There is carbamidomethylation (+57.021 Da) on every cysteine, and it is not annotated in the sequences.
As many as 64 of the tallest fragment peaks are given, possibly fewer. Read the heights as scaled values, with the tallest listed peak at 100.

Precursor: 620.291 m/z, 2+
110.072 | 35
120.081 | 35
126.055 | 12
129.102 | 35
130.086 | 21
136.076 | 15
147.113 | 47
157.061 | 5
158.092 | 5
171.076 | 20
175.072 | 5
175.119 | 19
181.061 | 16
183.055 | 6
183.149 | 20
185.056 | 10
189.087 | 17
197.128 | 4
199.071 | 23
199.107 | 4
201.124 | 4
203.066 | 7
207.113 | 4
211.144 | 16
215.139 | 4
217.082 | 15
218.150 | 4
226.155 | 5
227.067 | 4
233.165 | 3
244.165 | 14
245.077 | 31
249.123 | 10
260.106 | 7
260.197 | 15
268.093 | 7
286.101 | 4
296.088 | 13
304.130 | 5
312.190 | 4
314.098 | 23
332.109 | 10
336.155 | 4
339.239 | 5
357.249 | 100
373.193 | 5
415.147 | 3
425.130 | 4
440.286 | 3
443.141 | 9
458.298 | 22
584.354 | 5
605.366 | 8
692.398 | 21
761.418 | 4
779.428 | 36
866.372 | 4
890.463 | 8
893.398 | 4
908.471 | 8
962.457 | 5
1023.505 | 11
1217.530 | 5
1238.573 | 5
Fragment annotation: [(120.081, "imm F"), (129.102, "y1-18"), (130.086, "y1-17"), (147.113, "y1"), (157.061, "SS-18 internal"), (175.072, "SS internal"), (183.149, "PL-28 internal"), (185.056, "SD-18 internal"), (189.087, "a2"), (199.071, "b2-18"), (199.107, "TP internal"), (203.066, "SD internal"), (211.144, "PL internal"), (217.082, "b2"), (227.067, "DE-18 internal"), (245.077, "DE internal"), (249.123, "FT internal"), (260.197, "y2"), (312.190, "TPL internal"), (314.098, "b3-18"), (332.109, "b3"), (336.155, "SFT internal"), (339.239, "y3-18"), (357.249, "y3"), (440.286, "y4-18"), (443.141, "b4-18"), (458.298, "y4"), (605.366, "y5"), (692.398, "y6"), (761.418, "y7-18"), (779.428, "y7"), (890.463, "y8-18"), (908.471, "y8"), (1023.505, "y9")]
Match: ESDESSFTPLK
Certainty: very high, 99%
Close rivals: nothing close
Modifications: none | Molecular formula: C53H82N12O22 | Backbone bonds with an ion: 9 of 10 | Stretches of unproven order: E1-S2

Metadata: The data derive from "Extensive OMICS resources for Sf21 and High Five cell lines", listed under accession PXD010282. The study's record names Spodoptera frugiperda and Trichoplusia ni. Sample details: strain: Sf21; material: cells; extract: tryptic peptides, high pH reversed-phase prefractionated; method: MaxQuant Andromeda peak list, HCD FTMS. For digestion, trypsin was used. Fragments with a clear isotope pattern were recalculated as singly charged ions.